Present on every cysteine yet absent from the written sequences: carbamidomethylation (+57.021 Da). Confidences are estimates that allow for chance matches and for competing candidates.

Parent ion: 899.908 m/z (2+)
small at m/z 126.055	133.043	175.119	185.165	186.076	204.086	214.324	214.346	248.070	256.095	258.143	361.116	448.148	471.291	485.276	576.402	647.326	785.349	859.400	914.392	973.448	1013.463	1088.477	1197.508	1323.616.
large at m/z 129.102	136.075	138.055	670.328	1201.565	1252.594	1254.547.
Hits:
1. VSCEAPAAVEN[Deamidated]GFYAGR | 90%
Theoretical neutral mass: 1797.7992 Da | Intensity explained: 45% | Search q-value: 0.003 | Observed mass: 1797.801 Da
Peak identities:
ion	m/z
C(cam) immonium	133.043
Y immonium	136.075
y1	175.119
internal CEA	361.116
internal SCEA	448.148
y6	670.328
y7	785.349
y8	914.392
y9	1013.463
y12	1252.594
y13	1323.616

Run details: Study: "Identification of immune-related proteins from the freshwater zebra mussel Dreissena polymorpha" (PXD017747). The sample was taken from Dreissena polymorpha. The sample was digested using trypsin. Instrument used: Q Exactive HF.